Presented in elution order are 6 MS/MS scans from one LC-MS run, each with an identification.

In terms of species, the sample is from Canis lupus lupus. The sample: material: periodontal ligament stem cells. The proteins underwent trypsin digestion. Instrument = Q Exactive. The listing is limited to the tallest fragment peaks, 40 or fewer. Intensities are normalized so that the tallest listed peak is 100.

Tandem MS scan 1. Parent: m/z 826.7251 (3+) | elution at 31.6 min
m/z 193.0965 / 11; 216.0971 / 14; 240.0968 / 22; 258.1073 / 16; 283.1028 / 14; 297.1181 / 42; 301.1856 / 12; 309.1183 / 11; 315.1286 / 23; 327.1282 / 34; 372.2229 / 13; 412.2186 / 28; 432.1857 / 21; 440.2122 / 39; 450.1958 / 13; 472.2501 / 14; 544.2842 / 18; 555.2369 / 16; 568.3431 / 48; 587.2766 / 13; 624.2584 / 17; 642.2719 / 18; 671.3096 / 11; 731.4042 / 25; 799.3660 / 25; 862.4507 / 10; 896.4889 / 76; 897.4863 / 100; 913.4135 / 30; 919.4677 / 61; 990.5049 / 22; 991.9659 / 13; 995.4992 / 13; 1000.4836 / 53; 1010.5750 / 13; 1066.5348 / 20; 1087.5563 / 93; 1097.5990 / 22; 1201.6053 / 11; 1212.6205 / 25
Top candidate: EQGYPPFGTGNQNPAGMYPVAGPK selected as M+1
Est. probability: 99%
Molecular formula: C111H161N29O34S | Calculated monoisotopic mass: 2476.1481 Da | Source protein: LIM domain containing preferred translocation partner in lipoma (LPP, A0A8C0NRL7) | Residues: 332-355 | Neutral mass: 2477.153 Da (M+1 peak) | Order not shown by the fragments: E1-Q2, P5-Q12, P19-V20, G22-K24
Peaks accounted for: 216.0971 = GTG internal | 240.0968 = b2-18 | 258.1073 = b2 | 297.1181 = b3-18 | 301.1856 = y3 | 315.1286 = b3 | 372.2229 = y4 | 544.2842 = y11(2+) | 568.3431 = y6 | 731.4042 = y7 | 862.4507 = y8 | 919.4677 = y9 | 990.5049 = y10 | 991.9659 = y20-17(2+) | 1000.4836 = y20(2+) | 1087.5563 = y11 | 1201.6053 = y12

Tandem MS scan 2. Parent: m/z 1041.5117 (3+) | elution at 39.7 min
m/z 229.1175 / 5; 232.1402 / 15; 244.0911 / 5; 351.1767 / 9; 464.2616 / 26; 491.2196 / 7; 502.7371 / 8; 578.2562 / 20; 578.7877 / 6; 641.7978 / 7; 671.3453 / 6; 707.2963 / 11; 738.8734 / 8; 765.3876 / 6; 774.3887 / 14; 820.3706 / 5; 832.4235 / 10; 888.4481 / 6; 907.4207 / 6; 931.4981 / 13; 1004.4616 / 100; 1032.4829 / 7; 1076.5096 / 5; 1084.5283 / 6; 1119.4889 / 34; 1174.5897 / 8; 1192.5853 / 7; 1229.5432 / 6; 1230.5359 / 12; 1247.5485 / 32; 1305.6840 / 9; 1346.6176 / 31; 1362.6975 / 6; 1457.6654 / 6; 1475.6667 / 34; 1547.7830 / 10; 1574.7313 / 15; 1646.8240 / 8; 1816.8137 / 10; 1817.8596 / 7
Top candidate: GGVHIPGVDVSSSLGGGAVEVQDPSLESGSN(deam)GR selected as M+1
Est. probability: 90%
Molecular formula: C129H209N39O51 | Calculated monoisotopic mass: 3120.4960 Da | Neutral mass: 3121.513 Da (M+1 peak) | Order not shown by the fragments: G1-H4, P6-D9, G29-N31, G32-R33
Peaks accounted for: 229.1175 = VE internal | 232.1402 = y2 | 244.0911 = QD internal | 351.1767 = b4 | 464.2616 = b5 | 491.2196 = y5 | 502.7371 = y10(2+) | 578.2562 = y6 | 707.2963 = y7 | 738.8734 = b17(2+) | 765.3876 = b18-18(2+) | 774.3887 = b18(2+) | 820.3706 = y8 | 832.4235 = b9 | 888.4481 = b20(2+) | 907.4207 = y9 | 931.4981 = b10 | 1004.4616 = y10 | 1119.4889 = y11 | 1174.5897 = b13-18 | 1192.5853 = b13 | 1229.5432 = y12-18 | 1230.5359 = y12-17 | 1247.5485 = y12 | 1305.6840 = b14 | 1346.6176 = y13 | 1362.6975 = b15 | 1457.6654 = y14-18 | 1475.6667 = y14 | 1547.7830 = b18 | 1574.7313 = y15 | 1646.8240 = b19 | 1816.8137 = y19

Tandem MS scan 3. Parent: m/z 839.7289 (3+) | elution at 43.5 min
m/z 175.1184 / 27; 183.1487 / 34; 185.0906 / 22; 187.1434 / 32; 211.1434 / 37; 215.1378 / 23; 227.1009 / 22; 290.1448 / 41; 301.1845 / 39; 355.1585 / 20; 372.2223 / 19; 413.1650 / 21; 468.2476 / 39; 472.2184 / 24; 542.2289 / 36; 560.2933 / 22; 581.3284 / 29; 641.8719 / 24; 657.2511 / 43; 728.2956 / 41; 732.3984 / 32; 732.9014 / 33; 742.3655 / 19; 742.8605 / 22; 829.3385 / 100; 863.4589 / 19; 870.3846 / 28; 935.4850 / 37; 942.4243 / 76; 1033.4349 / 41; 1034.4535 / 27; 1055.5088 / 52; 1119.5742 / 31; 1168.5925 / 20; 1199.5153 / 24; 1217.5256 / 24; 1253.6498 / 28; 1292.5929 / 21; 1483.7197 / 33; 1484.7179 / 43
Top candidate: LPEADDTQYPSMLLLTADHDDR selected as M+1
Est. probability: 99%
Molecular formula: C107H166N28O40S | Calculated monoisotopic mass: 2515.1537 Da | Neutral mass: 2516.165 Da (M+1 peak) | Order not shown by the fragments: L1-P2, E3-Q8, P10-S11, H19-D20
Peaks accounted for: 175.1184 = y1 | 183.1487 = a2 | 185.0906 = PS internal | 187.1434 = LT-28 internal | 211.1434 = b2 | 215.1378 = LT internal | 227.1009 = PE internal | 290.1448 = y2 | 413.1650 = PEAD internal | 542.2289 = y4 | 657.2511 = y5 | 728.2956 = y6 | 742.3655 = y13(2+) | 742.8605 = y13(2+) isotope | 829.3385 = y7 | 870.3846 = b8 | 942.4243 = y8 | 1033.4349 = b9 | 1055.5088 = y9 | 1168.5925 = y10 | 1199.5153 = b11-18 | 1217.5256 = b11 | 1483.7197 = y13 | 1484.7179 = y13 isotope

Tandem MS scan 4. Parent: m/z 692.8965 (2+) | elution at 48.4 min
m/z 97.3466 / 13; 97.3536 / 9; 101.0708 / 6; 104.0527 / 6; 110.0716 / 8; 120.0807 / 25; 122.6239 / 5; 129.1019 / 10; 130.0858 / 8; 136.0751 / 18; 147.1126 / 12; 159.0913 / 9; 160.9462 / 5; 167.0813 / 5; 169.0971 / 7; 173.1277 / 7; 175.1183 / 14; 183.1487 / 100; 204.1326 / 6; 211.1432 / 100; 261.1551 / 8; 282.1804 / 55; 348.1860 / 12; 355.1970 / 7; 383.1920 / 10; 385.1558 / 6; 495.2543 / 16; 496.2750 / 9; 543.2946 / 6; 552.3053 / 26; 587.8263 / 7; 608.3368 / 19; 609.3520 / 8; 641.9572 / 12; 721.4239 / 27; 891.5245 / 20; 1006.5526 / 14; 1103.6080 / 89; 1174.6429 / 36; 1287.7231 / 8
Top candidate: PLAPDGILLFSGGK
Est. probability: 99%
Molecular formula: C65H105N15O18 | Calculated monoisotopic mass: 1383.7762 Da | Neutral mass: 1383.778 Da | Order not shown by the fragments: G6-I7
Peaks accounted for: 120.0807 = imm F | 129.1019 = y1-18 | 130.0858 = y1-17 | 147.1126 = y1 | 169.0971 = AP internal | 183.1487 = a2 | 204.1326 = y2 | 211.1432 = b2 | 261.1551 = y3 | 282.1804 = b3 | 348.1860 = y4 | 383.1920 = PDGI internal | 495.2543 = y5 | 496.2750 = PDGIL internal | 543.2946 = y11-18(2+) | 552.3053 = y11(2+) | 587.8263 = y12(2+) | 608.3368 = y6 | 721.4239 = y7 | 891.5245 = y9 | 1006.5526 = y10 | 1103.6080 = y11 | 1174.6429 = y12 | 1287.7231 = y13

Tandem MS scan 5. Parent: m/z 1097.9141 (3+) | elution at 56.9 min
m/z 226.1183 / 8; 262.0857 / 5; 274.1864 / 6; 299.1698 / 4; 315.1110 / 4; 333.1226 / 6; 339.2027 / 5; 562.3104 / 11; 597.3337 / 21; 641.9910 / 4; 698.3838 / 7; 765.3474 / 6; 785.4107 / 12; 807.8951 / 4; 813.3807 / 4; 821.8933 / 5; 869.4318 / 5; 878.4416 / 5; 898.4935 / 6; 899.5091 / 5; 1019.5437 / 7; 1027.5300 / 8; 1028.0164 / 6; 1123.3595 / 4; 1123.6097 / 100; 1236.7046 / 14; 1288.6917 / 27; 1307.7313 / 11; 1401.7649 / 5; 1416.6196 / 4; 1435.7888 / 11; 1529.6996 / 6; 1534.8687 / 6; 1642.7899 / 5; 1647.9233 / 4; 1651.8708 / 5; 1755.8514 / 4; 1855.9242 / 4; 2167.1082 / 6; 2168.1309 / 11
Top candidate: C(cam)TATNSAGTTQSHVLLLVQALPQISTPPEVR selected as M+2
Est. probability: 99%
Molecular formula: C141H237N41O47S | Calculated monoisotopic mass: 3288.7136 Da | Neutral mass: 3290.720 Da (M+2 peak) | Order not shown by the fragments: C1-T2, T4-V14, P22-Q23, P27-E29, V30-R31
Peaks accounted for: 226.1183 = PQ internal | 262.0857 = b2 | 274.1864 = y2 | 299.1698 = y5(2+) | 315.1110 = b3-18 | 333.1226 = b3 | 339.2027 = LPQ internal | 562.3104 = y10(2+) | 597.3337 = y5 | 698.3838 = y6 | 765.3474 = b15(2+) | 785.4107 = y7 | 813.3807 = b16-17(2+) | 821.8933 = b16(2+) | 869.4318 = b17-18(2+) | 878.4416 = b17(2+) | 898.4935 = y8 | 1027.5300 = b20(2+) | 1123.6097 = y10 | 1236.7046 = y11 | 1307.7313 = y12 | 1416.6196 = b14 | 1435.7888 = y13 | 1529.6996 = b15 | 1534.8687 = y14 | 1642.7899 = b16 | 1647.9233 = y15 | 1755.8514 = b17 | 2167.1082 = b21

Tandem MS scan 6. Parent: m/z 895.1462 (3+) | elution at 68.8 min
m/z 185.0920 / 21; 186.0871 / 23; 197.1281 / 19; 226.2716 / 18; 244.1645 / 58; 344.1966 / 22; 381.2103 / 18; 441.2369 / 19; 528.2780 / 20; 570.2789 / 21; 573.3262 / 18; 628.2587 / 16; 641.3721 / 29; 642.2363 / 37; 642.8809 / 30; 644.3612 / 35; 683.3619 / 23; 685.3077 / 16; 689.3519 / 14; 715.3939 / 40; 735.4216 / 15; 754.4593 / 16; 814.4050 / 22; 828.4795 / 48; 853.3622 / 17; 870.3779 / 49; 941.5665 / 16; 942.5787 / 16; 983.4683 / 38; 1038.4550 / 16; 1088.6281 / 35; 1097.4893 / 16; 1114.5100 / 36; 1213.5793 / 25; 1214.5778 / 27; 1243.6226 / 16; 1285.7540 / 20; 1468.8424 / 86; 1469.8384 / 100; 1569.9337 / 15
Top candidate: NADPTELELMVPSPVFILAAESLPK selected as M+2
Est. probability: 99%
Molecular formula: C122H197N27O38S | Calculated monoisotopic mass: 2680.4034 Da | Source protein: Collagen alpha-3(VI) chain (COL6A3, A0A8I3Q026) | Residues: 977-1001 | Neutral mass: 2682.417 Da (M+2 peak) | Order not shown by the fragments: N1-A2, D3-E6, L7-E8, P12-S13, P14-V15, E21-L23, P24-K25
Peaks accounted for: 185.0920 = PS internal | 186.0871 = b2 | 197.1281 = VP internal | 244.1645 = y2 | 344.1966 = PVF internal | 381.2103 = VPSP internal | 441.2369 = PTEL internal | 528.2780 = PSPVF internal | 570.2789 = PTELE internal | 573.3262 = y5 | 628.2587 = b6 | 642.8809 = y12(2+) | 644.3612 = y6 | 683.3619 = PTELEL internal | 715.3939 = y7 | 828.4795 = y8 | 853.3622 = b8-17 | 870.3779 = b8 | 941.5665 = y9 | 983.4683 = b9 | 1088.6281 = y10 | 1097.4893 = b10-17 | 1114.5100 = b10 | 1213.5793 = b11 | 1214.5778 = b11 isotope | 1468.8424 = y14 | 1469.8384 = y14 isotope